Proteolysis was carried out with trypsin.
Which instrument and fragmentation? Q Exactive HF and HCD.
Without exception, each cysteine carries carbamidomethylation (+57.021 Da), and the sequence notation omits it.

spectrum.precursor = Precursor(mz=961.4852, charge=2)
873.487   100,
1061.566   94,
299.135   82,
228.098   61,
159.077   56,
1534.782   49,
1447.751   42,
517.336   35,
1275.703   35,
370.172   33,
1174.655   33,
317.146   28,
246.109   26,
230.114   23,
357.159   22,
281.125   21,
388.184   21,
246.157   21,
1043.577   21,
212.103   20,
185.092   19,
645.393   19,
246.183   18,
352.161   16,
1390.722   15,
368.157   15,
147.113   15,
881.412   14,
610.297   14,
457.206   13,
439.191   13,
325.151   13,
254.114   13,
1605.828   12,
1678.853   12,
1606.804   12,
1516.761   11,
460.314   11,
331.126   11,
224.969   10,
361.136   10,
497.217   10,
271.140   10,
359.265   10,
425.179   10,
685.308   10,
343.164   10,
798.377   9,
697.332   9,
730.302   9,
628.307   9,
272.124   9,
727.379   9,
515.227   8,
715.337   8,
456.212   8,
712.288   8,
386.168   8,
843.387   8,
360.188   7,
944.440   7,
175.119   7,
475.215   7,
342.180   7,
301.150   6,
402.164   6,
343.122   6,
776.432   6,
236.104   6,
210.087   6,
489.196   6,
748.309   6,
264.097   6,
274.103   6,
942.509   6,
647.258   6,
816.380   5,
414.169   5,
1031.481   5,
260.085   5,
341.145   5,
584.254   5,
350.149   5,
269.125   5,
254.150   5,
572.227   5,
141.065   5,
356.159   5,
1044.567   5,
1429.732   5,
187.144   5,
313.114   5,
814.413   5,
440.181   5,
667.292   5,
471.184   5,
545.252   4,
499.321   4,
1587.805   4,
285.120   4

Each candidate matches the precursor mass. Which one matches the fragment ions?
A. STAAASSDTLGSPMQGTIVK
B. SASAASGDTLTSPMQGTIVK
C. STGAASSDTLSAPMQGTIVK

Answer: B
Compare the matched b and y ions: 8 for A, 22 for B and 15 for C.

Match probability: 99%
Fragment annotation:
- b2-H2O, 141.07
- y1, 147.11
- b2, 159.08
- int(SP), 185.09
- int(ASA-H2O), 212.10
- b3-H2O, 228.10
- int(ASA), 230.11
- b3, 246.11
- y2, 246.18
- int(GDT), 274.10
- b4-H2O, 299.14
- int(ASAA), 301.15
- b4, 317.15
- int(ASGD), 331.13
- int(PMQ), 357.16
- y3, 359.27
- a5, 360.19
- int(SGDT), 361.14
- b5-H2O, 370.17
- b5, 388.18
- b6-H2O, 457.21
- y4, 460.31
- b6, 475.22
- y5-H2O, 499.32
- int(PMQGT), 515.23
- y5, 517.34
- y6, 645.39
- b8, 647.26
- b9-H2O, 730.30
- b9, 748.31
- y7, 776.43
- b10-H2O, 843.39
- y8, 873.49
- y9-H2O, 942.51
- b11-H2O, 944.44
- y10, 1061.57
- y11, 1174.66
- y12, 1275.70
- y13, 1390.72
- y14-H2O, 1429.73
- y14, 1447.75
- y15-H2O, 1516.76
- y15, 1534.78
- y16-H2O, 1587.81
- y16, 1605.83